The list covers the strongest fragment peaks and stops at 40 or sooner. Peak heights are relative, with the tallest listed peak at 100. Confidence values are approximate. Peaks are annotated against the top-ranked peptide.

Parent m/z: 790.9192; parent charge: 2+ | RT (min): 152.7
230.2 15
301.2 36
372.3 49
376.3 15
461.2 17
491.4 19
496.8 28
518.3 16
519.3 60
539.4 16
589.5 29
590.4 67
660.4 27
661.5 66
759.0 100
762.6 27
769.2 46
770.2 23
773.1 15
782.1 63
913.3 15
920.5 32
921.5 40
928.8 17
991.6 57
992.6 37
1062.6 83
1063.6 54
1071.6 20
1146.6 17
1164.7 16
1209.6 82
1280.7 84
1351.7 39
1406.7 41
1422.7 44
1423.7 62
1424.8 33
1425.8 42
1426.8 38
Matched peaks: y4 at 518.3; y5 at 589.5; y6 at 660.4; y8 at 920.5; y9 at 991.6; y10 at 1062.6; y11 at 1209.6; y12 at 1280.7; b1 at 301.2; b2 at 372.3; b3 at 519.3; b4 at 590.4; b5 at 661.5; b7 at 921.5; b10 at 1164.7; b12 at 1406.7; b10-H2O at 1146.6; a3 at 491.4; a6 at 762.6; p-H2O++ at 782.1
Top candidate: (+229.16)-AAFAAEMAATIER
Est. probability: 99%
Modified residues: a TMT 6/10/11-plex tag on the N-terminus
Monoisotopic mass: 1579.8231 Da
Precursor error: +0.5 ppm
Intensity explained: 57%
Protein match: Transcriptional-regulating factor 1 (TRERF1, Q96PN7)
Protein positions: 1122-1134
Organism: Homo sapiens
Neutral mass: 1579.824 Da
Order taken from the database: E6-M7, I11-E12

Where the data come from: The sample originates from Homo sapiens. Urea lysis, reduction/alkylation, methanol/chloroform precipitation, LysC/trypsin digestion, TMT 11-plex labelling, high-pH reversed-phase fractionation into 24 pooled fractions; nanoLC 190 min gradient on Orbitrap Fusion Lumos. Conditions of this sample: run type: fraction series; strain: Jurkat; material: cells; health: T-cell acute lymphoblastic leukemia cell line; time: 4 hours; tmt channels: vehicle (DMSO) x3, ALV1 1 µM, ALV2 1 µM; fraction: 24. The proteins were cleaved with trypsin. Spectra from Orbitrap Fusion Lumos, fragmentation method CID. Fragment masses are of low resolution, good to about 0.5 m/z.